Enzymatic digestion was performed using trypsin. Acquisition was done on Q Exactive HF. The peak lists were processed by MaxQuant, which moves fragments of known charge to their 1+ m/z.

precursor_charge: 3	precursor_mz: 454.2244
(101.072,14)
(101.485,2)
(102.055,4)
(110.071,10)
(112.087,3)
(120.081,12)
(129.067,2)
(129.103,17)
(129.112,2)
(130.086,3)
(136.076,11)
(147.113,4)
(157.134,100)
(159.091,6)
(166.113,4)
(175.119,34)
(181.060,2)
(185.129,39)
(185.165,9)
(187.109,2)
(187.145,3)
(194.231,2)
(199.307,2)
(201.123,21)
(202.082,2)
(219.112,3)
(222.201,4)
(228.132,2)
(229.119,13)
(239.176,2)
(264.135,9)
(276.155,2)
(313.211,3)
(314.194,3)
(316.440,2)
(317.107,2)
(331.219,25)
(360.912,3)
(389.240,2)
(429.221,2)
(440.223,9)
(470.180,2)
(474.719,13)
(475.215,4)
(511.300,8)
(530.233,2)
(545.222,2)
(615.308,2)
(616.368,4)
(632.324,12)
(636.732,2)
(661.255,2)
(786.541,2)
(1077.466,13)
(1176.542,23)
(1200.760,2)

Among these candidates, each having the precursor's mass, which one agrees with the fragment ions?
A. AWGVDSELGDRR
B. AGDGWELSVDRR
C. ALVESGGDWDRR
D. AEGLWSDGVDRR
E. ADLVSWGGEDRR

Choose C, ALVESGGDWDRR. Matched b and y fragment ions: 3 for A, 4 for B, 8 for C, 3 for D and 3 for E.

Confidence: 99%
Fragment annotation: 157.13: a2; 185.13: b2; 175.12: y1; 331.22: y2; 1176.54: y10; 201.12: VE-CO internal; 229.12: VE internal; 474.72: y8 2+; 1077.47: y9; 632.32: y4; 159.09: imm W; 166.11: y2 2+; 102.06: imm E; 314.19: y2-NH3; 313.21: y2-H2O; 112.09: imm R-NH3; 317.11: SGGD internal; 129.11: imm R; 615.31: y4-NH3; 202.08: SGG internal; 429.22: y3-NH3; 530.23: y9-H2O 2+